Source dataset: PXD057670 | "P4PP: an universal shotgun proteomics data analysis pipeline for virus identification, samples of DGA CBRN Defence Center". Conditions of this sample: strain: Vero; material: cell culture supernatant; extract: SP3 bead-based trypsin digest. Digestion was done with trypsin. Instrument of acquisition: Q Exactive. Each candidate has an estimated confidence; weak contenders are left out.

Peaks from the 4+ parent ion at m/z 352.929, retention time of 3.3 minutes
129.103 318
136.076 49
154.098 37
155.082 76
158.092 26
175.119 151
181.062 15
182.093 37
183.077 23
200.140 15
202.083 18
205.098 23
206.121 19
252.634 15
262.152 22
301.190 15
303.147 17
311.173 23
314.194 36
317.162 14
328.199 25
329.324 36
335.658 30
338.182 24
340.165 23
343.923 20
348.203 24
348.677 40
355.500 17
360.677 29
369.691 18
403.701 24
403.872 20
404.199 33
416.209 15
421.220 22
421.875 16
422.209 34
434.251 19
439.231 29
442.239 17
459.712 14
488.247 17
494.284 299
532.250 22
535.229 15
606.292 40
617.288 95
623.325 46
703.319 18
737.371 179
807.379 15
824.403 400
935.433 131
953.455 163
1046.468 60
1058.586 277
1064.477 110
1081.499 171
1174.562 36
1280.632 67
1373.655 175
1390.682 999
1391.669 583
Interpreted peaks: y1 +R 175.119, y3 +YR 494.284, y4 +E 623.325, y5 +N 737.371, y6 +S 824.403, y8 +QE 1081.499, y9³⁺ +K 403.872, y10 +A 1280.632, b3 +QAK 328.199, y1-NH3 158.092, y2-NH3 314.194, y5-NH3²⁺ 360.677, y6-NH3 807.379, y6-H2O²⁺ 403.701, y7-H2O 935.433, y8-NH3 1064.477, y8-H2O²⁺ 532.250, b2-H2O 182.093, b2-NH3 183.077, b3-NH3 311.173, b4-NH3 439.231, precursor-NH3⁴⁺ 348.677, immonium Y 136.076
Peptide call: QAKQESNEYRR (0.99)
Elemental formula: C57H93N21O21 | Bonds covered: 8 of 10 | From protein: Vimentin (VIM, P84198) | Order not shown by the fragments: Q4-E5, Y9-R10